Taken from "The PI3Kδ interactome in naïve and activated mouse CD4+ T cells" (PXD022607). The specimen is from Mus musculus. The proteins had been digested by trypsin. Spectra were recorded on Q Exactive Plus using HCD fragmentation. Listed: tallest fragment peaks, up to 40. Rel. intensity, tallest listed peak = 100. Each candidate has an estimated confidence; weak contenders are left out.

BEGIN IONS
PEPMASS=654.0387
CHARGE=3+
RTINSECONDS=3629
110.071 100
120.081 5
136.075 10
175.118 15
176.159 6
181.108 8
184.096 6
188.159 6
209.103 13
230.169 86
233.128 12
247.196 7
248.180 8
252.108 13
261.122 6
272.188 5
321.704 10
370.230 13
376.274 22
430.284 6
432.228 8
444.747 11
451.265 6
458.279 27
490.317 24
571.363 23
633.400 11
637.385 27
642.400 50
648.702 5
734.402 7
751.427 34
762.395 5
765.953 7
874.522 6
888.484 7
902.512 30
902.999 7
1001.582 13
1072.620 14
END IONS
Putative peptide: [+229.1629]-K[+100.0160]IAPYVAHNFNK[+229.1629]
Match confidence: good, 90%
Next best: none close
PTMs: a TMT 6/10/11-plex tag on the N-terminus, succinylation on K1 and a TMT 6/10/11-plex tag on K12; Molecular formula: C86[13C]8H144N20[15N]2O23; Share of listed intensity explained: 85%; Cleavages seen: 11 of 11; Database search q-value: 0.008; Neutral mass: 1959.094 Da; Stretches of unproven order: none
Identified fragments:
m/z 110.071: imm(H)
m/z 230.169: intact tag
m/z 642.400: b3
m/z 751.427: y4
m/z 902.512: b5
m/z 458.279: b1
m/z 637.385: y3
m/z 490.317: y2
m/z 571.363: b2
m/z 376.274: y1
m/z 1072.620: b7
m/z 252.108: internal-HN
m/z 209.103: internal-AH
m/z 1001.582: b6
m/z 370.230: b4++
m/z 233.128: internal-PY-CO
m/z 444.747: y5++
m/z 321.704: b3++
m/z 136.075: imm(Y)
m/z 181.108: internal-AH-CO
m/z 888.484: y5
m/z 734.402: y4-NH3
m/z 430.284: a1
m/z 874.522: a5
m/z 261.122: internal-PY
m/z 120.081: imm(F)